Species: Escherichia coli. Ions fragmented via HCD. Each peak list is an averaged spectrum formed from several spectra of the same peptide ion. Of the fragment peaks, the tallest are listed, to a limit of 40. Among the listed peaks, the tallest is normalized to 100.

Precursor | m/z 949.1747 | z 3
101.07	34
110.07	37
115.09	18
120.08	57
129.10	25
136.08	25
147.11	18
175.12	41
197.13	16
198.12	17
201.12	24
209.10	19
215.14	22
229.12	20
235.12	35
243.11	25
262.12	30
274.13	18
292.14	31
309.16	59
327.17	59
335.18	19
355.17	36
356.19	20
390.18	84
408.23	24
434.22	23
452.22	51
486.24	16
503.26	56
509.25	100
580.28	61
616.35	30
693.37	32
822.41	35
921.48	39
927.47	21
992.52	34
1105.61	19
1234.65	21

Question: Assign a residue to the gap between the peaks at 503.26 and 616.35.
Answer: Delta = 113.09; match: leucine or isoleucine (L/I) (residue mass 113.08).

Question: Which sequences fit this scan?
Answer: FNQLILETAGVPQTVELAVEIAGPHAQ (99%)

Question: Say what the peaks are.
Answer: {"Imm-Q": 101.07, "Imm-H": 110.07, "Imm-F": 120.08, "VP internal": 197.13, "TV internal": 201.12, "HA internal": 209.10, "VE internal": 229.12, "PH internal": 235.12, "NQ internal": 243.11, "b2": 262.12, "GPH internal": 292.14, "PQT-H2O internal": 309.16, "PQT internal": 327.17, "y3": 355.17, "NQL internal": 356.19, "b3": 390.18, "y4-H2O": 434.22, "y4": 452.22, "b4-NH3": 486.24, "b4": 503.26, "y5": 509.25, "y6": 580.28, "b5": 616.35, "y7": 693.37, "y8": 822.41, "y9": 921.48, "y10": 992.52, "y11": 1105.61, "y12": 1234.65}

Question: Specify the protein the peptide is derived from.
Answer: Galactitol 1-phosphate 5-dehydrogenase (gatD, P0A9S3), residues 229 to 255.

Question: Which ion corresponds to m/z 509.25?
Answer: m/z 509.25 corresponds to y5, i.e. the last 5 residues (GPHAQ), charge 1+.

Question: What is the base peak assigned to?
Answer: Ion y5 is the peak at m/z 509.25: the last 5 residues (GPHAQ), charge 1+.